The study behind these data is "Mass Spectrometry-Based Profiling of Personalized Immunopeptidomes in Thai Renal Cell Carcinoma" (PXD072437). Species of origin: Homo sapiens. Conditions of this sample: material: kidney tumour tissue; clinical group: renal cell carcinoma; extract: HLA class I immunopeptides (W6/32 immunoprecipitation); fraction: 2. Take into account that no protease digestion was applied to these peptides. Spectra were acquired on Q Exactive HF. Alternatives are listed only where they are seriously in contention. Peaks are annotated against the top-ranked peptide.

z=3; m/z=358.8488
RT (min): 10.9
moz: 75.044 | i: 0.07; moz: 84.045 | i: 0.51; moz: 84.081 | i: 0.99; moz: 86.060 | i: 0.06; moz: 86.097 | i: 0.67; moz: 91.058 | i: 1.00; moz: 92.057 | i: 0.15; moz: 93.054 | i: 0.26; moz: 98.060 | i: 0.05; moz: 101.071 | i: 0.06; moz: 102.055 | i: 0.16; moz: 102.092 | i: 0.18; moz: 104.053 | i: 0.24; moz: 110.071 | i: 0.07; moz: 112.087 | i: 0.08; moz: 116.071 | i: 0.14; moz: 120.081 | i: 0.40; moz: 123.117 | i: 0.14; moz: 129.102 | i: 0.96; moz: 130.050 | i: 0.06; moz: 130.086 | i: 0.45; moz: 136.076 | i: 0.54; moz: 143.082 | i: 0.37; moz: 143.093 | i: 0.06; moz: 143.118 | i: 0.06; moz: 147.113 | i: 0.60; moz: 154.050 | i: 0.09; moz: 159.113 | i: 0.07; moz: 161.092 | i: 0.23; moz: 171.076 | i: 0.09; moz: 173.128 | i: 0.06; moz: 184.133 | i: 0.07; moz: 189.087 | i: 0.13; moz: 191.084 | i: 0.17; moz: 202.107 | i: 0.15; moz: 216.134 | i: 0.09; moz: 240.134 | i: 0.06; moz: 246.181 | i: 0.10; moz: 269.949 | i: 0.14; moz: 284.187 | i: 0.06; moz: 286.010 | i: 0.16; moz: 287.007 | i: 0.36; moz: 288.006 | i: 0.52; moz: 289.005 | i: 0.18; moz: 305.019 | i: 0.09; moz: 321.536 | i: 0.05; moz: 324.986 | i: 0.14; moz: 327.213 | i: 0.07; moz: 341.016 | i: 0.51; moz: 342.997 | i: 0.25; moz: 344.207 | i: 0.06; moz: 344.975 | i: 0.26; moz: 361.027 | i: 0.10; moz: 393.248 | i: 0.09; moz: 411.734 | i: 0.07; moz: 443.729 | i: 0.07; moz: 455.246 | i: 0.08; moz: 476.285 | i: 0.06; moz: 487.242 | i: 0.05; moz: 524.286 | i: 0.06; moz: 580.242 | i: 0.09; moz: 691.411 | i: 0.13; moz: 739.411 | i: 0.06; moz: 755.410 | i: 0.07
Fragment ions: 84.081 is imm(K-NH3); 104.053 is imm(M); 120.081 is imm(F); 129.102 is y1-H2O; 130.086 is y1-NH3; 147.113 is y1; 161.092 is a2; 171.076 is b2-H2O; 189.087 is b2; 246.181 is y2; 393.248 is y3; 443.729 is y7(2+); 455.246 is y8-CH4SO(2+); 487.242 is y8(2+); 524.286 is y4; 739.411 is y6
Likeliest peptide: TSM(ox)SKMFVK
Chance of being right: 75%
Also possible: TSMSKM(ox)FVK 25%
Protein's organism: Homo sapiens